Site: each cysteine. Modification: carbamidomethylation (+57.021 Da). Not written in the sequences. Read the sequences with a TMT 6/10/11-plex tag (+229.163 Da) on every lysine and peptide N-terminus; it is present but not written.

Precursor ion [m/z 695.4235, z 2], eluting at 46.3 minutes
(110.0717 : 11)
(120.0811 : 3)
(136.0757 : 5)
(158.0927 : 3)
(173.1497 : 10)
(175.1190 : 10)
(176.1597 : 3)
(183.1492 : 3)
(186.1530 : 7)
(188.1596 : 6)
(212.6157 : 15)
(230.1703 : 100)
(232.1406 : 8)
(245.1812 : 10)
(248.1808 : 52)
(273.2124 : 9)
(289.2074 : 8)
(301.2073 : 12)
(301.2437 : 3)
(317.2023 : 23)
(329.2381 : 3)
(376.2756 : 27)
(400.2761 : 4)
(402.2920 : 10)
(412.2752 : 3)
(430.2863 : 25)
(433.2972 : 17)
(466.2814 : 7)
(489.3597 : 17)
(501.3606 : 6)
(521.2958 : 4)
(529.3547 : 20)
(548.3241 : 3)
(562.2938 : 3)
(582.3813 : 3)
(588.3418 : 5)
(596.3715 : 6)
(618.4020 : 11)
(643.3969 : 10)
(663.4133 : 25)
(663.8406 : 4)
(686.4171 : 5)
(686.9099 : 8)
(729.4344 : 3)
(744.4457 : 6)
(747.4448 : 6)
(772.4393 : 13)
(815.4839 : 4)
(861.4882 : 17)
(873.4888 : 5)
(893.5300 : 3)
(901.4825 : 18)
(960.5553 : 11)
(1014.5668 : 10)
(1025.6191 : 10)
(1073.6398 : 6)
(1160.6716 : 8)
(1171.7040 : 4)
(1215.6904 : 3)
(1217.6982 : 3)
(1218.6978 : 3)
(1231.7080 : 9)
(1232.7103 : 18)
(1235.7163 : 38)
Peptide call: SLVNEELK
Match probability: 99%
Not ruled out: -
Modifications: only the fixed ones
Molecular formula: C56[13C]8H110N12[15N]2O19
Explained peaks:
(110.0717 : 11) (?)
(120.0811 : 3) (?)
(136.0757 : 5) (?)
(158.0927 : 3) (?)
(173.1497 : 10) (?)
(175.1190 : 10) (?)
(176.1597 : 3) (?)
(183.1492 : 3) (?)
(186.1530 : 7) (?)
(188.1596 : 6) (?)
(212.6157 : 15) (?)
(230.1703 : 100) (tag ion)
(232.1406 : 8) (?)
(245.1812 : 10) (?)
(248.1808 : 52) (?)
(273.2124 : 9) (?)
(289.2074 : 8) (a1+)
(301.2073 : 12) (?)
(301.2437 : 3) (?)
(317.2023 : 23) (b1+)
(329.2381 : 3) (?)
(376.2756 : 27) (y1+)
(400.2761 : 4) (?)
(402.2920 : 10) (a2+)
(412.2752 : 3) (b2-H2O+)
(430.2863 : 25) (b2+)
(433.2972 : 17) (?)
(466.2814 : 7) (?)
(489.3597 : 17) (y2+)
(501.3606 : 6) (a3+)
(521.2958 : 4) (?)
(529.3547 : 20) (b3+)
(548.3241 : 3) (?)
(562.2938 : 3) (?)
(582.3813 : 3) (?)
(588.3418 : 5) (?)
(596.3715 : 6) (?)
(618.4020 : 11) (y3+)
(643.3969 : 10) (b4+)
(663.4133 : 25) (?)
(663.8406 : 4) (?)
(686.4171 : 5) (parent-H2O++)
(686.9099 : 8) (parent-NH3++)
(729.4344 : 3) (y4-H2O+)
(744.4457 : 6) (a5+)
(747.4448 : 6) (y4+)
(772.4393 : 13) (b5+)
(815.4839 : 4) (?)
(861.4882 : 17) (y5+)
(873.4888 : 5) (a6+)
(893.5300 : 3) (?)
(901.4825 : 18) (b6+)
(960.5553 : 11) (y6+)
(1014.5668 : 10) (b7+)
(1025.6191 : 10) (?)
(1073.6398 : 6) (y7+)
(1160.6716 : 8) (?)
(1171.7040 : 4) (?)
(1215.6904 : 3) (?)
(1217.6982 : 3) (?)
(1218.6978 : 3) (?)
(1231.7080 : 9) (?)
(1232.7103 : 18) (?)
(1235.7163 : 38) (?)

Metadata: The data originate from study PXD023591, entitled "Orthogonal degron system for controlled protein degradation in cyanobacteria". Organism(s): Synechococcus elongatus PCC 7942 = FACHB-805. Conditions of this sample: strain: PCC 7942; method: TMT labelling, nanoLC-MS/MS Q Exactive HF-X, HCD DDA; mixed conditions: uninduced, 2 h induced, 4 h induced degron system (3 replicates each). The digesting enzyme was trypsin.